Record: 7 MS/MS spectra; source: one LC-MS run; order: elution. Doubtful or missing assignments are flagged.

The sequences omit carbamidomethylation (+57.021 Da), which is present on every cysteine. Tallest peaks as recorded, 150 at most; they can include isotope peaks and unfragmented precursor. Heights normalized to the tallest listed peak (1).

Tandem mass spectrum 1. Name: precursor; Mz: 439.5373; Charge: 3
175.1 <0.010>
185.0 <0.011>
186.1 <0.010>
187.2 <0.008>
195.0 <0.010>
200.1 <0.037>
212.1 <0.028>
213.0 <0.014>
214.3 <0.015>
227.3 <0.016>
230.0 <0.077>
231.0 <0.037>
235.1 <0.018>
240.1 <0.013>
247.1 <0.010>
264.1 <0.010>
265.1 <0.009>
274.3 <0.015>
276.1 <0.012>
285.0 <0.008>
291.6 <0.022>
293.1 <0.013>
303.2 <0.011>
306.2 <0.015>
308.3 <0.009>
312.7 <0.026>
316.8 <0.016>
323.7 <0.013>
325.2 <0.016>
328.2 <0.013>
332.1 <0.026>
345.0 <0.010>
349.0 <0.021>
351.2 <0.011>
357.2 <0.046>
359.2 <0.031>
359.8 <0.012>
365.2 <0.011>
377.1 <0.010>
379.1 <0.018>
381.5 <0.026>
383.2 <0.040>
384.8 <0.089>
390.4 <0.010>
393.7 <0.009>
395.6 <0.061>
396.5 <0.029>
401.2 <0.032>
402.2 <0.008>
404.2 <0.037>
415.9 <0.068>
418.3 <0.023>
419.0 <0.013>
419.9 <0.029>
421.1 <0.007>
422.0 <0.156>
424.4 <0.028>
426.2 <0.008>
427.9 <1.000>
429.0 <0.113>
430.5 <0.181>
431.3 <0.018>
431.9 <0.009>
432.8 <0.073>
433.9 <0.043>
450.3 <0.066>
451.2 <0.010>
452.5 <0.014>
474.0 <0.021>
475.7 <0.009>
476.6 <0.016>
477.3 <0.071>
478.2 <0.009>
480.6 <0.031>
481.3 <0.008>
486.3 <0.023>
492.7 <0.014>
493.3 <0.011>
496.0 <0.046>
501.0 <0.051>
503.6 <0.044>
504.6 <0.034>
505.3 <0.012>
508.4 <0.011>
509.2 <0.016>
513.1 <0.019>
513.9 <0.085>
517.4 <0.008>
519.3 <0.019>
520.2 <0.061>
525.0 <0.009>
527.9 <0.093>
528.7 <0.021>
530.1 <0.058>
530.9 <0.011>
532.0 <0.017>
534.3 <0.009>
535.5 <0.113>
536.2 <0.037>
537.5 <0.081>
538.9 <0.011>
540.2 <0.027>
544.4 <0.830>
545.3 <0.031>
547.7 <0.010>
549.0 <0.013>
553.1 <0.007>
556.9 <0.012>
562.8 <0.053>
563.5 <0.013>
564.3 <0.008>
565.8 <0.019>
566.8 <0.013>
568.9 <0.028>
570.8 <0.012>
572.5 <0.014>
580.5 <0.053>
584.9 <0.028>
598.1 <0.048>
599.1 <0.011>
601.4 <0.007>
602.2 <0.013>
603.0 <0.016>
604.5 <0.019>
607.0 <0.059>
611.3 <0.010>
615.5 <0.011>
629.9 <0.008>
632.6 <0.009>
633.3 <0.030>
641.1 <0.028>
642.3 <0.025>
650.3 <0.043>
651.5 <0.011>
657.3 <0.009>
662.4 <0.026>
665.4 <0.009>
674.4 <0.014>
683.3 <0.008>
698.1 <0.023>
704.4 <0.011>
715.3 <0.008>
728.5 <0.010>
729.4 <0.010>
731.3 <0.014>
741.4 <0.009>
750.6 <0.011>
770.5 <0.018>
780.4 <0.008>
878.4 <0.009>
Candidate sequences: no peptide assigned

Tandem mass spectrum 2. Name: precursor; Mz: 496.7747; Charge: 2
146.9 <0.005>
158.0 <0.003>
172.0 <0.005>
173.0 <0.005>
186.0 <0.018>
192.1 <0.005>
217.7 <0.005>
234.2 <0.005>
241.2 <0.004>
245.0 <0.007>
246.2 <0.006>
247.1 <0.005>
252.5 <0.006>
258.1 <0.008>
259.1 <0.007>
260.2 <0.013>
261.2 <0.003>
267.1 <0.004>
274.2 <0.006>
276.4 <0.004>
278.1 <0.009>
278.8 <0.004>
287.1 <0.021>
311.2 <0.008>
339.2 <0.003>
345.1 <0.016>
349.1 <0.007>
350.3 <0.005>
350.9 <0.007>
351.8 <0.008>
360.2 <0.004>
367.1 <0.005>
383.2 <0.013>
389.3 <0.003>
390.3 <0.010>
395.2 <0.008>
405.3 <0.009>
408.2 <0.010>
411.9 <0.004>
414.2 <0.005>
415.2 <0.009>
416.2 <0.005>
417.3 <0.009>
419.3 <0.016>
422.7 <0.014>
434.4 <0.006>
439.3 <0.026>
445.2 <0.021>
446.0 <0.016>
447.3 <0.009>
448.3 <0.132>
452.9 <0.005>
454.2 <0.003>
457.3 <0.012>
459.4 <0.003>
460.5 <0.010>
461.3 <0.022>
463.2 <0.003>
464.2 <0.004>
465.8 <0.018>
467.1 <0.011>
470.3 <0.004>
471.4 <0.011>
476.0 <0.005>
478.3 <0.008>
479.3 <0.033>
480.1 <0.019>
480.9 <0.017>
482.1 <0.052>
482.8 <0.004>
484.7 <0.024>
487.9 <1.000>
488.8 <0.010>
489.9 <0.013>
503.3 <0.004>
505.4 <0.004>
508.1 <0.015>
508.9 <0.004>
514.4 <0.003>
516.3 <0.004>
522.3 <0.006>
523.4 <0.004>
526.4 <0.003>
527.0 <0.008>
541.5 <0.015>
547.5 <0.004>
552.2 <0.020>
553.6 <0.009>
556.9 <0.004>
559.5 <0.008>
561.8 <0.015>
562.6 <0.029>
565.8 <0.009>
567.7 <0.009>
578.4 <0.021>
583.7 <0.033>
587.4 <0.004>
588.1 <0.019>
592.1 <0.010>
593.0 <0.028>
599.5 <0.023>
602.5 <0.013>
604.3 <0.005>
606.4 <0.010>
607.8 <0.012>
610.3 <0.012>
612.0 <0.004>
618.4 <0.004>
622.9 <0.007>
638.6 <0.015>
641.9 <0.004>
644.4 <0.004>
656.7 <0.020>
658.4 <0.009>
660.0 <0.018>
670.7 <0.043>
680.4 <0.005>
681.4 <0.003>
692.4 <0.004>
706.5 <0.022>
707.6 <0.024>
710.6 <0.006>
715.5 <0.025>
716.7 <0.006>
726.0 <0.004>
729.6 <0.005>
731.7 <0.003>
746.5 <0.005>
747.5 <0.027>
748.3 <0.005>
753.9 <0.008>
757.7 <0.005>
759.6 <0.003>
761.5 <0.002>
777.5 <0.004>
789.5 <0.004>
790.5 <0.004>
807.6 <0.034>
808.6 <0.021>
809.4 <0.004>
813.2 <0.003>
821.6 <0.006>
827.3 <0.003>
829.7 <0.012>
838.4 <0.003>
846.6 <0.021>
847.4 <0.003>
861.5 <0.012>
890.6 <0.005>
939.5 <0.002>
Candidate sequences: {"YNLQEVVK": "moderate, 70%"}
Ions assigned:
  487.9 prec-H2O++
  715.5 y6
  716.7 y6 M+1
  747.5 b6
  748.3 b6 M+1
  846.6 b7

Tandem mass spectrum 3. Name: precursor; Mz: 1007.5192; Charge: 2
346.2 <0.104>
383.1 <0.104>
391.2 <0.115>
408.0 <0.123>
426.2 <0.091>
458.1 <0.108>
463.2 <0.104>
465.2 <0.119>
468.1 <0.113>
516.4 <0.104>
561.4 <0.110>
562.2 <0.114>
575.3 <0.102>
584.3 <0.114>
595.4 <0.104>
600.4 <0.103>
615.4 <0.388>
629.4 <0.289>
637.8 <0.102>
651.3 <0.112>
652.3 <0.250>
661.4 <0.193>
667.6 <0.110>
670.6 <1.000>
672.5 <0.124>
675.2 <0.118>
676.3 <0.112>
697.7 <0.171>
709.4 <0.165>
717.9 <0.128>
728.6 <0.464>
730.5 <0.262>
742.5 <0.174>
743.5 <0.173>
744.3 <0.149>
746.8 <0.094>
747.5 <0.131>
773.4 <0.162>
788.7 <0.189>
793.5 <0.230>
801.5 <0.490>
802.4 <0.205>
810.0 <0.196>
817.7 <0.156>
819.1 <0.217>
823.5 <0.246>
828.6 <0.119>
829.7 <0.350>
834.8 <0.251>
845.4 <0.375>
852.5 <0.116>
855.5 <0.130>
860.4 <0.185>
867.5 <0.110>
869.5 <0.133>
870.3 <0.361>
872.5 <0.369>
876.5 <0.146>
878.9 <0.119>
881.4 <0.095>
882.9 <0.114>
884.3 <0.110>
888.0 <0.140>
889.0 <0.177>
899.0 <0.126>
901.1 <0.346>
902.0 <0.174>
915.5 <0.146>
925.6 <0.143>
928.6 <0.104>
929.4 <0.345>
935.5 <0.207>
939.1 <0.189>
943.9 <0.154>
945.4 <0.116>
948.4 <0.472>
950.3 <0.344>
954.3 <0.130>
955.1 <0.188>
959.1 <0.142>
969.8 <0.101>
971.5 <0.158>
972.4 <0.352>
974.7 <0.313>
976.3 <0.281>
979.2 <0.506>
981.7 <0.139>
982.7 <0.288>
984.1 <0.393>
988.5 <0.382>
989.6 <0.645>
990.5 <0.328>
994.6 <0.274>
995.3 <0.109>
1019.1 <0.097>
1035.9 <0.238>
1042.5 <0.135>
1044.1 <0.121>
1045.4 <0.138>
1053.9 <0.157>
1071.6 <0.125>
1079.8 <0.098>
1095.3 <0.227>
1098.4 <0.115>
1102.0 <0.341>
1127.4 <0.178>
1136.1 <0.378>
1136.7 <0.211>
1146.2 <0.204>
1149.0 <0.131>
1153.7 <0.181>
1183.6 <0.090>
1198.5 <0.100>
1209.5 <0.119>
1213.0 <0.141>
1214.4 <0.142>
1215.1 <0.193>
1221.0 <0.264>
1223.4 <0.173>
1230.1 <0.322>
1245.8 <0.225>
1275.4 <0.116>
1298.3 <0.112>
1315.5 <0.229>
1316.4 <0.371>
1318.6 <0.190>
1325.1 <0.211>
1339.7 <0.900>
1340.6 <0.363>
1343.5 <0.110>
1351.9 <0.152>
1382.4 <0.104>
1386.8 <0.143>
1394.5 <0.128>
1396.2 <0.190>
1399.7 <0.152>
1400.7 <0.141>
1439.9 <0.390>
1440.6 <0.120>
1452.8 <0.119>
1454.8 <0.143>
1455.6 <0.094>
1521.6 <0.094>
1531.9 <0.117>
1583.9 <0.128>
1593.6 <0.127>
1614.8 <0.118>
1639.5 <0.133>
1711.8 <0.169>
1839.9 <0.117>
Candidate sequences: {"DIEAMDPSILKGEPASGKR": "very strong, 99%"}
Ions assigned:
  615.4 y6
  670.6 y13++
  675.2 b6
  801.5 y8
  802.4 y8 M+1
  929.4 y9
  950.3 y18++
  972.4 b9
  1042.5 y10
  1339.7 y13
  1340.6 y13 M+1
  1399.7 b13
  1400.7 b13 M+1
  1454.8 y14
  1455.6 y14 M+1
  1711.8 b17
  1839.9 b18

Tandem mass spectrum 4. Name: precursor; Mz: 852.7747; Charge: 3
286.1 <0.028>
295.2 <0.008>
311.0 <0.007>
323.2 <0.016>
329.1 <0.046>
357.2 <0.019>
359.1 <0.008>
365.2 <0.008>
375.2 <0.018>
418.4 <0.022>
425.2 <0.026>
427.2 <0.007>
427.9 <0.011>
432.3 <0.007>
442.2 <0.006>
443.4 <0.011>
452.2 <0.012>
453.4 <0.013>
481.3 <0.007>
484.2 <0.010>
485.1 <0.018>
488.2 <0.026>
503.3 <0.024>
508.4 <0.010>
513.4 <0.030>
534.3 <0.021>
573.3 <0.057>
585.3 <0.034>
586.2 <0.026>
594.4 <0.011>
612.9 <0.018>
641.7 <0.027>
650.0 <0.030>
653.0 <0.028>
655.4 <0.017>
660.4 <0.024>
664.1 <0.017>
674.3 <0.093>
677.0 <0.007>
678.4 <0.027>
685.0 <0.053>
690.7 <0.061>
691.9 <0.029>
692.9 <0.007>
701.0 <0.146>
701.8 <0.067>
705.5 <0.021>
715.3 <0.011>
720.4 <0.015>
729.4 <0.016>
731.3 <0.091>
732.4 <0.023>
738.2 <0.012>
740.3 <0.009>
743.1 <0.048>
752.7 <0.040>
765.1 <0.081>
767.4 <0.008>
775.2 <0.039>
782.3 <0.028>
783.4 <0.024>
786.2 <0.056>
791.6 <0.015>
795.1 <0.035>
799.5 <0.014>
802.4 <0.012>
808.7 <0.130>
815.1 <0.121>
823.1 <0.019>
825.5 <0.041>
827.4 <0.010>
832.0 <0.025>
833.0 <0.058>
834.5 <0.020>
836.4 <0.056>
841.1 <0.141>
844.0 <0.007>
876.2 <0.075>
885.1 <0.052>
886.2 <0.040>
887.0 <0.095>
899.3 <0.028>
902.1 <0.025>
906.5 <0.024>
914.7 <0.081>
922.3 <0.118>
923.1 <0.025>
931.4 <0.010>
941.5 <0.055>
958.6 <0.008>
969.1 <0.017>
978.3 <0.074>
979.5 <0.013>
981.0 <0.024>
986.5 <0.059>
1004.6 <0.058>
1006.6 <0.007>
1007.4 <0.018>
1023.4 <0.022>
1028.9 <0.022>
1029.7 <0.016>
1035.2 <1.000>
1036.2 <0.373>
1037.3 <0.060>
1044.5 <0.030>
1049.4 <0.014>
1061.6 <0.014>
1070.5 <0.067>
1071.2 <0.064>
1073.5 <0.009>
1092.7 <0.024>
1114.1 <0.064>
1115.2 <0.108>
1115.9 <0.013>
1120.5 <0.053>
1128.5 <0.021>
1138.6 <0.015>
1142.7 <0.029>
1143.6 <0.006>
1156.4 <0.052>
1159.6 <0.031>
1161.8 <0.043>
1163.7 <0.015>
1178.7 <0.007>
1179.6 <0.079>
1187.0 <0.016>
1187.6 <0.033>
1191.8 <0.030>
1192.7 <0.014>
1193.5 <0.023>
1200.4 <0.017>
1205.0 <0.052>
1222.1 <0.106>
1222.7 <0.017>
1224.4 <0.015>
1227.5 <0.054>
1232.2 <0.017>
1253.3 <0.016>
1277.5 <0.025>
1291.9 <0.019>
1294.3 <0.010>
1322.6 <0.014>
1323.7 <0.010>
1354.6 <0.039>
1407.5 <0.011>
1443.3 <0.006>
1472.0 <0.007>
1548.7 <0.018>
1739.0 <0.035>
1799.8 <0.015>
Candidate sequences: {"ISESAPEAEELPPIAHGAPITDRR": "very strong, 99%"}
Ions assigned:
  488.2 b5
  585.3 b6
  660.4 y5
  701.0 y13++
  815.1 y23+++
  922.3 y17++
  986.5 y18++
  1004.6 y9-H2O
  1035.2 y19++
  1191.8 b23++
  1222.1 y23++

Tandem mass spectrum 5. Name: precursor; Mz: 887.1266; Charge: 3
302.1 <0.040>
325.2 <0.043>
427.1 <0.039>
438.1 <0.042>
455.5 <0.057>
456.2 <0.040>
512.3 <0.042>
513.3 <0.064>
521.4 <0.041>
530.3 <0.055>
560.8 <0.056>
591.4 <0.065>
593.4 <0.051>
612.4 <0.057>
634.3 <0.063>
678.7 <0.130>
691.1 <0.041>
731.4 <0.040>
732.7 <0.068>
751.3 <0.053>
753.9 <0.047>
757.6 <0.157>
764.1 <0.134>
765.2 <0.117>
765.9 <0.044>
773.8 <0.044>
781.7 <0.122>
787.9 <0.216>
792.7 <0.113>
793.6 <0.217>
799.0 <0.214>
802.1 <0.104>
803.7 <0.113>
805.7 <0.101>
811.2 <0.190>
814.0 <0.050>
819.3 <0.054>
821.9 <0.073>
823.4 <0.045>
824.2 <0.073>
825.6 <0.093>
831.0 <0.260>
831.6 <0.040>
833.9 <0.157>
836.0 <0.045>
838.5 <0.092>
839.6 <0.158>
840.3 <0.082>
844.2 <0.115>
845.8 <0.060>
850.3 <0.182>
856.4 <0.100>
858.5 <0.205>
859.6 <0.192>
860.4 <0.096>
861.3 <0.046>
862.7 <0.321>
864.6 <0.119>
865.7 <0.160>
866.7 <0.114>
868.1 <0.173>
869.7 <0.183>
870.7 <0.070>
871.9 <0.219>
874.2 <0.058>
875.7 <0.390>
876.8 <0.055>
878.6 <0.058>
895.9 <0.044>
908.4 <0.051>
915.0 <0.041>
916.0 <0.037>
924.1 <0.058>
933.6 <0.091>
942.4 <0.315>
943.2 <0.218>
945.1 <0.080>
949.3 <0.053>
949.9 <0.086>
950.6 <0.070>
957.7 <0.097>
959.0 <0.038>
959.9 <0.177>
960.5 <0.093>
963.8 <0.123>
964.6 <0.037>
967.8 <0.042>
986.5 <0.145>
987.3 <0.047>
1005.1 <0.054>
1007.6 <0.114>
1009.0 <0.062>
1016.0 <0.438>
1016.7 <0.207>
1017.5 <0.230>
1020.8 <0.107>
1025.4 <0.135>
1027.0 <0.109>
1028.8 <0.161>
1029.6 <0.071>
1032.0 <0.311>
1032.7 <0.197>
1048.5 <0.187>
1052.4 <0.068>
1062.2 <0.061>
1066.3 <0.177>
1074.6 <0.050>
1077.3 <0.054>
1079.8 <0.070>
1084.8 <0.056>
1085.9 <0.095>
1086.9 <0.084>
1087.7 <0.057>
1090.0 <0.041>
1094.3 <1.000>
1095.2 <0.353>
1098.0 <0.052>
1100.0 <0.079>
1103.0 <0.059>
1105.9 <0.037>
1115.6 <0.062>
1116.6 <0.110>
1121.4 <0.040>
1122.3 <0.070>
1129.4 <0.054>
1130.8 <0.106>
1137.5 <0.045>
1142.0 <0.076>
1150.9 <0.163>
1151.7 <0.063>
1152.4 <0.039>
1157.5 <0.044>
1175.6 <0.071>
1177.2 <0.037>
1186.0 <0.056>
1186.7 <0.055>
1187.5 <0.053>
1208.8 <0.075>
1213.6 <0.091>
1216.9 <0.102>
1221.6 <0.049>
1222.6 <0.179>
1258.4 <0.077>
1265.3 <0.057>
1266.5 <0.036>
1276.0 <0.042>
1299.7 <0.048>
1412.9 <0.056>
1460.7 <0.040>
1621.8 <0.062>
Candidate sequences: {"GSTNLGVNQAGFTLHSAIYAARPDAK": "strong, 90%"}
Ions assigned:
  512.3 b6-H2O
  530.3 b6
  757.6 y14++
  792.7 b16++
  805.7 y23+++
  831.0 y15++
  942.4 b10
  943.2 b10 M+1
  957.7 b19-H2O++
  959.0 y18++
  986.5 y9-H2O
  987.3 y9-H2O M+1
  1016.0 y19++
  1028.8 b21-H2O++
  1094.3 y21++
  1115.6 b22++
  1150.9 y22++
  1299.7 y12
  1412.9 y13

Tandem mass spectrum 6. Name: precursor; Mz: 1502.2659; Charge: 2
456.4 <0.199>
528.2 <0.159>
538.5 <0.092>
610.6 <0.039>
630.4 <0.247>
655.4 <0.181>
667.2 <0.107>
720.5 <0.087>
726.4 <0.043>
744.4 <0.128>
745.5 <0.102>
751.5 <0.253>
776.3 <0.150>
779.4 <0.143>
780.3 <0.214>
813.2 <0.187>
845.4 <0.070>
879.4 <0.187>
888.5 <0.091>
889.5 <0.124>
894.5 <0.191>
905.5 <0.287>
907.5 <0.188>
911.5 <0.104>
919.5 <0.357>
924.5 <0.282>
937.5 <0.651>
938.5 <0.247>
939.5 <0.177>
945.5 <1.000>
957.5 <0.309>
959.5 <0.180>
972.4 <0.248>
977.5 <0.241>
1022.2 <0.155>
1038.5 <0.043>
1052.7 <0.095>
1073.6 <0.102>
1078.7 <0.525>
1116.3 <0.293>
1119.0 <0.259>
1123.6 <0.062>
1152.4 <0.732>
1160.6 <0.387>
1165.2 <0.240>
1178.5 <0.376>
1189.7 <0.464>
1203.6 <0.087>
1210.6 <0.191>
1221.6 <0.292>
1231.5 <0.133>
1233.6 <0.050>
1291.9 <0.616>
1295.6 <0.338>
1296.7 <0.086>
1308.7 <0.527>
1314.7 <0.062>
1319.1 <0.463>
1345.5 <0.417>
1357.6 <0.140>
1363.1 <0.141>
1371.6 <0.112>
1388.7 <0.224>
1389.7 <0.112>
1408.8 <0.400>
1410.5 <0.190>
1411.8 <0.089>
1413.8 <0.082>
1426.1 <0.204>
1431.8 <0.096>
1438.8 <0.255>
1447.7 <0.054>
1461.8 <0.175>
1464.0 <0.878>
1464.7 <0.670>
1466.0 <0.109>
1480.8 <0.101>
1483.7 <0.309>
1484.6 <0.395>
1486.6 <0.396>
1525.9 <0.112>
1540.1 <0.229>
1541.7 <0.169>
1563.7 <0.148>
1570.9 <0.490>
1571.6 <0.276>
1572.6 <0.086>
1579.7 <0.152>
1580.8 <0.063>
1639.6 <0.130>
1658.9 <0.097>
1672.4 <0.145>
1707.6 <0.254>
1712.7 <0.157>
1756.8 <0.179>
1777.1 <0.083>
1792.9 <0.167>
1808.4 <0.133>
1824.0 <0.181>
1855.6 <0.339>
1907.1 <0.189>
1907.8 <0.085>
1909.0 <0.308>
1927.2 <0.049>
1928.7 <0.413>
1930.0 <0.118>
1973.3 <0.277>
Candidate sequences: unknown

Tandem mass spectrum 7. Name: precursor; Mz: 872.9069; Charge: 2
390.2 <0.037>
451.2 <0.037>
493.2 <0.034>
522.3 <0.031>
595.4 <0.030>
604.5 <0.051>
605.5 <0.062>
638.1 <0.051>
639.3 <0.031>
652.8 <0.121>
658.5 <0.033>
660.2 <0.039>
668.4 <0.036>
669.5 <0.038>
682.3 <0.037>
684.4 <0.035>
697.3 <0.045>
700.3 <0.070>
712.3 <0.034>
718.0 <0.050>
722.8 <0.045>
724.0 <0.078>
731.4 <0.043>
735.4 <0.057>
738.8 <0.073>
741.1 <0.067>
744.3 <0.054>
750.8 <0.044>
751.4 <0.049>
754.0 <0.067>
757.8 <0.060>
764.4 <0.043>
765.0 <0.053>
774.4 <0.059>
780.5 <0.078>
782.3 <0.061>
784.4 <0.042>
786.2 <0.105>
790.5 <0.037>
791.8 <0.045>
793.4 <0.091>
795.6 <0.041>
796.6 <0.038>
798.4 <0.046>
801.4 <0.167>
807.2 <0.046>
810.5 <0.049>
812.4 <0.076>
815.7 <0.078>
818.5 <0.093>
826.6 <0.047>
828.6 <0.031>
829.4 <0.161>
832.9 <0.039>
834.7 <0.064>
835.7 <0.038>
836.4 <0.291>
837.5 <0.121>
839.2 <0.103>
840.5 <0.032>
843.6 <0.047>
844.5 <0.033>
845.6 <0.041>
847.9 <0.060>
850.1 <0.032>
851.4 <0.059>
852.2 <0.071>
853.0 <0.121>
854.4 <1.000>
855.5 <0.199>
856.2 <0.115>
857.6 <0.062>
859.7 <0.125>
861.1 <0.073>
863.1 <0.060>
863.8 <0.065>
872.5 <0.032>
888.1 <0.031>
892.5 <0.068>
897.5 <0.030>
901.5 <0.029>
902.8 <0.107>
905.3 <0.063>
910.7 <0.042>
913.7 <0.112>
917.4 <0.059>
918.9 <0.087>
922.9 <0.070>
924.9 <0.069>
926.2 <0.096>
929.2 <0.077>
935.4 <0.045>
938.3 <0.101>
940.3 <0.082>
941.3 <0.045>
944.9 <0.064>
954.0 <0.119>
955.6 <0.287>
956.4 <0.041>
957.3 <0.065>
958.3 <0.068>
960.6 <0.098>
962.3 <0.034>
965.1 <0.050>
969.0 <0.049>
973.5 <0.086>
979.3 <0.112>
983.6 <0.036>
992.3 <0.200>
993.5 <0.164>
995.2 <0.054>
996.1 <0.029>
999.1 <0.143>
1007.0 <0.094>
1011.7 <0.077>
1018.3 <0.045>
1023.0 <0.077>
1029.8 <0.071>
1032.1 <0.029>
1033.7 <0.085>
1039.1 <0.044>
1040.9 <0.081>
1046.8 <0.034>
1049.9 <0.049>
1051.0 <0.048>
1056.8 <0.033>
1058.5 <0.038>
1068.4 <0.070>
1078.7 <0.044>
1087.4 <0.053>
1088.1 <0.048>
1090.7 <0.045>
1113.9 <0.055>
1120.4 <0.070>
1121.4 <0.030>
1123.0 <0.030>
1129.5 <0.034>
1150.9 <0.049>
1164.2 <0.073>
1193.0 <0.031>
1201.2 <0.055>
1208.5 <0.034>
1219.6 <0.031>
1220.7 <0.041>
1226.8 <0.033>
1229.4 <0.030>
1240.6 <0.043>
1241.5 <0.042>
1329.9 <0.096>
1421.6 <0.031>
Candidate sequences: no reliable match

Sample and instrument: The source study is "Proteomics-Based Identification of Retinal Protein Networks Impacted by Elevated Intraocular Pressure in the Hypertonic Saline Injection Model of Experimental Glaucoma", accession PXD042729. Material from Rattus norvegicus was analysed. Sample conditions: strain: Brown Norway; material: retina. Protease for the digest: trypsin. Tandem mass spectra were obtained on LTQ Orbitrap Velos. Fragments were measured at unit resolution, so match them within 0.5 m/z.